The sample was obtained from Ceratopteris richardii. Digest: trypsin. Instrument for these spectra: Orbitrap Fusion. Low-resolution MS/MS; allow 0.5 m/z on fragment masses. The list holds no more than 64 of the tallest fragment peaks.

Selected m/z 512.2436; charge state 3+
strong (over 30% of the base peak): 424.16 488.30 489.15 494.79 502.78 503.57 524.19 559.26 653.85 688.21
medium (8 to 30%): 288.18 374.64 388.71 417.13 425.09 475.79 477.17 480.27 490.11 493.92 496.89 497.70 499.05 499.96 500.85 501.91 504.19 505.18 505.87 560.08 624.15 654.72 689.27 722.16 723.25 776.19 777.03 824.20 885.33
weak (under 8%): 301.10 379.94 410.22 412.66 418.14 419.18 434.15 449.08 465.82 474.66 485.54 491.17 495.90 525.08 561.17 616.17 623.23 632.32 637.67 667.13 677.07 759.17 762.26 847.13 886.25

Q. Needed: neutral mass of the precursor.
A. 1533.709 Da, i.e. (m/z − 1.00728) × 3.

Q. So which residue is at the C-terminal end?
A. Arginine [R].

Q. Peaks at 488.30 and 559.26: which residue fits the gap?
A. Between the peaks lies a gap of 70.96, matching alanine (A), for which the residue mass is 71.04.

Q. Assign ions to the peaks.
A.
y2	288.18
y3	417.13
y4	488.30
y5	559.26
y6	688.21
y11^2	632.32
b5	677.07
b6	776.19
b6^2	388.71
b7	847.13
b7^2	424.16
b9^2	524.19
b11^2	624.15
y3 isotope	418.14
y4 isotope	489.15
y6 isotope	689.27

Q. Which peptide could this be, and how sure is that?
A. DREEM[+15.9949]VAEAAELR
Certainty: 0.99

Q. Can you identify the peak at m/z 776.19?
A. At m/z 776.19: b6, corresponding to the first 6 residues (DREEMV), charge 1+.

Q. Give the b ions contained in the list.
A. b5, b6, b7, b9 and b11.

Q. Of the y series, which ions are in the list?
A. y2, y3, y4, y5, y6 and y11.